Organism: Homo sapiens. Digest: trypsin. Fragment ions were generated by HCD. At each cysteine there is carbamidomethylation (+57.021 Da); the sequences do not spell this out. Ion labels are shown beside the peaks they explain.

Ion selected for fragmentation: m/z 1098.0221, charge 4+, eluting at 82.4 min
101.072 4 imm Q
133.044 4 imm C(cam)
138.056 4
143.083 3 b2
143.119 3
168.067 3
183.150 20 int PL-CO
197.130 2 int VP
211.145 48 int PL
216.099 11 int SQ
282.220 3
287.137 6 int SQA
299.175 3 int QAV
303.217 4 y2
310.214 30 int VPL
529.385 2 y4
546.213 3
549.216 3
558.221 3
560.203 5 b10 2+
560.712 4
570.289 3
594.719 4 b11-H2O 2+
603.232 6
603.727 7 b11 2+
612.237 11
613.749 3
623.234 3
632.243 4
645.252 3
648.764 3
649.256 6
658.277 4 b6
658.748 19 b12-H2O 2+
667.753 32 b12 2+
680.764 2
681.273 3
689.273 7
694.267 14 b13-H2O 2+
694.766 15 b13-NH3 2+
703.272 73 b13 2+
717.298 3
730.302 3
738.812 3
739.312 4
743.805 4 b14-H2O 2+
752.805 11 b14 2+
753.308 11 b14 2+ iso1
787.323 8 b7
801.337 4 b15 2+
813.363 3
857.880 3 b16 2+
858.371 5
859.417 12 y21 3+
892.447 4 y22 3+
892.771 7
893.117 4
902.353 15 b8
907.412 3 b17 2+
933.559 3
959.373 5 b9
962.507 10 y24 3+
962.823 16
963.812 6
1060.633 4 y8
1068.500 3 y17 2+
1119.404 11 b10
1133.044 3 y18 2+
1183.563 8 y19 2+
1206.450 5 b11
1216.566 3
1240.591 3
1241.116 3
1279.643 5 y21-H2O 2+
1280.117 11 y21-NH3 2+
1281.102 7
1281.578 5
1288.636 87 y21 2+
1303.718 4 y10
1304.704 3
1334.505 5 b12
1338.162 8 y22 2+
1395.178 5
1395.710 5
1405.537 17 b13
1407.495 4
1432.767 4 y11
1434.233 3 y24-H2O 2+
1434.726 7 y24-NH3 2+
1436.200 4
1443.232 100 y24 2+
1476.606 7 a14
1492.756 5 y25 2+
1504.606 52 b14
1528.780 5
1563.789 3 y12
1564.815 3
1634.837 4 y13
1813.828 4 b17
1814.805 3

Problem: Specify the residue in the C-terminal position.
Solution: Residue: lysine (K).

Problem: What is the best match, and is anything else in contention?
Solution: AADDREEDGCSQAVPLVPLTEENEEAMENEQFQQLLRK (99%)

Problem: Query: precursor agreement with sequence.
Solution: The calculated m/z comes out at 1098.0116, for an error of +9.6 ppm.